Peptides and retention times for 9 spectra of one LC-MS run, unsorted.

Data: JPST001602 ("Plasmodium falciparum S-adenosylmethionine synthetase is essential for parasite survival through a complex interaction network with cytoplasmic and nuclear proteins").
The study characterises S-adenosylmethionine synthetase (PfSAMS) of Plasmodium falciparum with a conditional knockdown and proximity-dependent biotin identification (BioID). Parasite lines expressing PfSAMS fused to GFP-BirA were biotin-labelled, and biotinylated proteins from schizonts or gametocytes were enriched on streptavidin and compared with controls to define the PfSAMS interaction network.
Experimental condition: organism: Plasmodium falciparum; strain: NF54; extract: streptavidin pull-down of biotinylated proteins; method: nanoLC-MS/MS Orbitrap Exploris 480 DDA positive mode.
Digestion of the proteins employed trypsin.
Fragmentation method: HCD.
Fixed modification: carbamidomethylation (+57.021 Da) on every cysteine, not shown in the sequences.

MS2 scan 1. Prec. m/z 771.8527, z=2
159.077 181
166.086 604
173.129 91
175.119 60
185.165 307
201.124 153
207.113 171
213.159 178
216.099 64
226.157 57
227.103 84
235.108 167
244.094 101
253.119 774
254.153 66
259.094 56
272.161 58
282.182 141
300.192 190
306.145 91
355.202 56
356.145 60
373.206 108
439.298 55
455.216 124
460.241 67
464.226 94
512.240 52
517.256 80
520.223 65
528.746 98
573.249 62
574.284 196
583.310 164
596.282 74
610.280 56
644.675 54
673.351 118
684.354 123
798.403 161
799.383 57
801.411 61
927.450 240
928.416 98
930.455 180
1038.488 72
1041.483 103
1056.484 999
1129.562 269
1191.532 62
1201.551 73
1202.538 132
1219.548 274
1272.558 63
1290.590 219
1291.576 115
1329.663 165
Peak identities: 159.077 [internal-AS], 166.086 [y1], 173.129 [internal-VT-CO], 201.124 [internal-VT], 216.099 [internal-TN], 226.157 [b2], 227.103 [internal-PE], 235.108 [y2-H2O], 244.094 [internal-NE], 253.119 [y2], 259.094 [internal-EE], 306.145 [y3-H2O], 355.202 [b3], 356.145 [internal-PEE], 455.216 [b8-H2O²⁺], 464.226 [b8²⁺], 528.746 [b9²⁺], 583.310 [b5], 610.280 [b10²⁺], 684.354 [b6], 798.403 [b7], 927.450 [b8], 1038.488 [b9-H2O], 1056.484 [b9], 1201.551 [b10-H2O], 1202.538 [b10-NH3], 1219.548 [b10], 1272.558 [b11-H2O], 1290.590 [b11]
Interpretation: KPEEVTNEEYASF
Est. probability: 0.99
tR = 24.5 min

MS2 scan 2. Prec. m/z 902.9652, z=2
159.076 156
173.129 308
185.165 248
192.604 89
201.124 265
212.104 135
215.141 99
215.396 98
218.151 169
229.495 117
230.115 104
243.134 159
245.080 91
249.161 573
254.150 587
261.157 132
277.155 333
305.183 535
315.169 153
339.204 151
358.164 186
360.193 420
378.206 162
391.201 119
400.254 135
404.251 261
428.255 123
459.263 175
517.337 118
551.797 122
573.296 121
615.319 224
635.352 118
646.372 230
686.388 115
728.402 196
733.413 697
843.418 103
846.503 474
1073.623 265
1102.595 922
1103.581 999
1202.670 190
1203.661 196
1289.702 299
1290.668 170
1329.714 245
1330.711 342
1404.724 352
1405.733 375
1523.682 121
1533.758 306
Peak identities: 159.076 [b2], 201.124 [y2-NH3], 218.151 [y2], 254.150 [b3-H2O], 305.183 [y3], 358.164 [internal-IED], 404.251 [y4], 428.255 [internal-NLLS], 517.337 [y5], 646.372 [y6], 733.413 [y7], 846.503 [y8], 1073.623 [y10], 1202.670 [y11], 1289.702 [y12], 1404.724 [y13], 1405.733 [y13 M+1], 1533.758 [y14]
Interpretation: ASIEDSENLLSELVSAK
Est. probability: 0.99
tR = 40.9 min

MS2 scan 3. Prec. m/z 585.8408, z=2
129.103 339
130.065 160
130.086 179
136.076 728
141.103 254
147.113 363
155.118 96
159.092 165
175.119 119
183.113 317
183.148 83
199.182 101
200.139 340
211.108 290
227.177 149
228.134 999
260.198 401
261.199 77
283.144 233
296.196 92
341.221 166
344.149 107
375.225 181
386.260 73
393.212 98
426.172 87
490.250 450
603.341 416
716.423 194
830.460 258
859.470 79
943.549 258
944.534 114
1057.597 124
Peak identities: 129.103 [y1-H2O], 130.086 [y1-NH3], 147.113 [y1], 199.182 [internal-LL-CO], 200.139 [a2], 211.108 [b2-NH3], 227.177 [internal-LL], 228.134 [b2], 260.198 [y2], 341.221 [b3], 344.149 [internal-LN[Deamidated]D], 375.225 [y3], 490.250 [y4], 603.341 [y5], 716.423 [y6], 830.460 [y7], 943.549 [y8], 1057.597 [y9]
Interpretation: LNLNLLN[Deamidated]DLK
Est. probability: 0.99
tR = 35.6 min

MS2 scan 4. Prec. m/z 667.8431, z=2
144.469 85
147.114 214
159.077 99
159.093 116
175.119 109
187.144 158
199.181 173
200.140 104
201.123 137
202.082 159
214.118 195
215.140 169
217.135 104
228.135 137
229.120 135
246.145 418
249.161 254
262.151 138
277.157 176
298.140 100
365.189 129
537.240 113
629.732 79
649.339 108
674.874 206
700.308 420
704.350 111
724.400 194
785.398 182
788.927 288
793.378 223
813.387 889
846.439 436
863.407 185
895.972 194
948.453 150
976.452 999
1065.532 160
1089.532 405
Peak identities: 200.140 [a2], 228.135 [b2], 229.120 [y2-NH3], 246.145 [y2], 249.161 [internal-YI-CO], 277.157 [internal-YI], 365.189 [b3], 537.240 [b5], 700.308 [b6], 785.398 [a7], 813.387 [b7], 948.453 [a8], 976.452 [b8], 1089.532 [b9]
Interpretation: NIHGDYIYLIN
Est. probability: 0.99
tR = 32.7 min

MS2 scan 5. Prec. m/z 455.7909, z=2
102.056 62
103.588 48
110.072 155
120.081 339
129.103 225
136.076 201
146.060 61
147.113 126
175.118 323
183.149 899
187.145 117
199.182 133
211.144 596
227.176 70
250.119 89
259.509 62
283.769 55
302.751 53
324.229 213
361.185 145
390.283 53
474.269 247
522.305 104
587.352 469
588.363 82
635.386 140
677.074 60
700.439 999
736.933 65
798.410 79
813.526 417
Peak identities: 175.118 [y1], 183.149 [a2], 199.182 [internal-LL-CO], 211.144 [b2], 227.176 [internal-LL], 324.229 [b3], 361.185 [y3], 474.269 [y4], 587.352 [y5], 700.439 [y6], 813.526 [y7]
Interpretation: PLLILADR
Est. probability: 0.95
tR = 32.6 min

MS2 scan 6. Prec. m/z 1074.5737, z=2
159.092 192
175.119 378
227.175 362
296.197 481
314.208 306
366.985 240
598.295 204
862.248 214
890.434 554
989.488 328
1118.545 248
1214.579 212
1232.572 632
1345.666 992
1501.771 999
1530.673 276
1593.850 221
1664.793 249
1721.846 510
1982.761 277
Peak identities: 175.119 [y1], 227.175 [b2], 296.197 [b3-H2O], 314.208 [b3], 890.434 [y8], 989.488 [y9], 1118.545 [y10], 1214.579 [y11-H2O], 1232.572 [y11], 1345.666 [y12], 1501.771 [y14], 1721.846 [y16]
Interpretation: LLSLGYGVLNEVGLNNTSER
Est. probability: 0.99
tR = 39.5 min

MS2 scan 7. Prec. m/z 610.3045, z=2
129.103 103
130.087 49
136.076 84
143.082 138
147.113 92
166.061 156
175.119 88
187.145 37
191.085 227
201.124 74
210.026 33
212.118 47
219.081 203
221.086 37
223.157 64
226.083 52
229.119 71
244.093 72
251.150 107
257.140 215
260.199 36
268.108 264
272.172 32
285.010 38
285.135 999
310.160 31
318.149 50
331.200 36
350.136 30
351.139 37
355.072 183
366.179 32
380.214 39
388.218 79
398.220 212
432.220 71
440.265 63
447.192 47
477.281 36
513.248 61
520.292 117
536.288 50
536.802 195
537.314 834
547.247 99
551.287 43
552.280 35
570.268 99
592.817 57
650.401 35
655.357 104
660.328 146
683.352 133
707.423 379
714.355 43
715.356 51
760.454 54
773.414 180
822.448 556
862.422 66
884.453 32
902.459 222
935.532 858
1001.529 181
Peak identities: 175.119 [y1], 191.085 [a2], 219.081 [b2], 318.149 [b3], 432.220 [y3], 447.192 [b4], 547.247 [y4], 660.328 [y5], 773.414 [y6], 884.453 [y7-H2O], 902.459 [y7], 1001.529 [y8]
Interpretation: SMVELIDQER
Est. probability: 0.99
tR = 28.1 min

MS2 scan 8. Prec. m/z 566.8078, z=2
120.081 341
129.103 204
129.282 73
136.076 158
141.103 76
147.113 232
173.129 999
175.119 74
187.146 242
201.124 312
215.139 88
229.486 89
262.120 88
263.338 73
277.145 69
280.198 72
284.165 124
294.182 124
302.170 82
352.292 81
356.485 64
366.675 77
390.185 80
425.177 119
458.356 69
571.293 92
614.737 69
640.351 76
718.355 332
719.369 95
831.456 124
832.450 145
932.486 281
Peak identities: 120.081 [F immonium], 129.103 [y1-H2O], 136.076 [Y immonium], 147.113 [y1], 173.129 [a2], 187.146 [internal-LT-CO], 201.124 [b2], 215.139 [internal-LT], 262.120 [internal-FN], 284.165 [b3-H2O], 294.182 [y2], 302.170 [b3], 571.293 [y4], 718.355 [y5], 831.456 [y6], 932.486 [y7]
Interpretation: SLTIFNYFK
Est. probability: 0.99
tR = 39.3 min

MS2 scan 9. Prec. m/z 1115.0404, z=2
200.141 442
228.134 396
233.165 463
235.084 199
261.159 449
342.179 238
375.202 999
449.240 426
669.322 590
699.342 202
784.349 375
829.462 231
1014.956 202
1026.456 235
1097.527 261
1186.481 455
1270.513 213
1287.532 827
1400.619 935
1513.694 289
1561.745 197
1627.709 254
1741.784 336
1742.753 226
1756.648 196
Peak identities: 200.141 [internal-IN-CO], 228.134 [internal-IN], 233.165 [a2], 261.159 [b2], 342.179 [internal-NIN], 375.202 [b3], 449.240 [y4], 669.322 [y6], 699.342 [b6-NH3], 784.349 [y7], 829.462 [b7], 1026.456 [y9], 1186.481 [y10], 1270.513 [y11-NH3], 1287.532 [y11], 1400.619 [y12], 1513.694 [y13], 1741.784 [y15]
Interpretation: FININNIITCNQN[Deamidated]GYSTNK
Est. probability: 0.98
tR = 34.4 min